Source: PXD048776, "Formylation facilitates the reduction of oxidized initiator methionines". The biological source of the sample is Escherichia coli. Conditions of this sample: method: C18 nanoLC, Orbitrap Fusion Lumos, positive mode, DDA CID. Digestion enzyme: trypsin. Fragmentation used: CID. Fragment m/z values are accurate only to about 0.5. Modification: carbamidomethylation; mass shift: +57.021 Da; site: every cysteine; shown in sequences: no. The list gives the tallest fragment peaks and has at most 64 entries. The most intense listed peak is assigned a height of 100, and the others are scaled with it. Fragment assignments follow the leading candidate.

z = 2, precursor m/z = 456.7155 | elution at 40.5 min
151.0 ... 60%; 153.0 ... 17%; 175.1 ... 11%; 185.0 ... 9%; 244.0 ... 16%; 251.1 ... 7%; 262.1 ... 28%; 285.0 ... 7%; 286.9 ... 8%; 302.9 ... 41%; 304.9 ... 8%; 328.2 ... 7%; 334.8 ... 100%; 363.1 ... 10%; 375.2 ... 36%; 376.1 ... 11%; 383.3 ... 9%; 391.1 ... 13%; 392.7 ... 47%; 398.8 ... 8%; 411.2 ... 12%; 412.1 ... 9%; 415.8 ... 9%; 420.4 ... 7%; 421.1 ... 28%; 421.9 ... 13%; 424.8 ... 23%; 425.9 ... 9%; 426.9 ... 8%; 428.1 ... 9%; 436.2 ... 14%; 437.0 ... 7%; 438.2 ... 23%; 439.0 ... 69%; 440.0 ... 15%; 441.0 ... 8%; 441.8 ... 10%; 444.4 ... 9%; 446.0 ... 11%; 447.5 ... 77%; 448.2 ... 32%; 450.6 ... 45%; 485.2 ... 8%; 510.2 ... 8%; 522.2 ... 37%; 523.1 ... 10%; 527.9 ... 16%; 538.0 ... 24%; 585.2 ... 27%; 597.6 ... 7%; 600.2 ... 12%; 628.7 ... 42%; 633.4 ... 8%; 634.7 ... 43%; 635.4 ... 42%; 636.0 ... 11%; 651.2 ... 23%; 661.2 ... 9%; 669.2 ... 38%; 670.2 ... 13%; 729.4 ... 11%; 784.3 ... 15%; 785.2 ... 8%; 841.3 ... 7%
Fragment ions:
175.1 → y1
244.0 → b3
262.1 → y2
363.1 → a4
375.2 → y3
376.1 → y3 13C
391.1 → b4
392.7 → y6^2+
421.1 → y7^2+
447.5 → precursor-H2O^2+
510.2 → a5
522.2 → y4
523.1 → y4 13C
538.0 → b5
651.2 → b6
669.2 → y5
670.2 → y5 13C
784.3 → y6
785.2 → y6 13C
841.3 → y7
Sequence: AGDFM[Oxidation]LSR
ID confidence: secure
Mods: oxidation on M5 | Elemental formula: C38H61N11O13S | Theoretical neutral mass: 911.4171 Da | Intensity explained: 35% | Bonds covered: 7 of 7 | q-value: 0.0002 | Taxon: Escherichia coli | Residues whose order the peaks leave open: none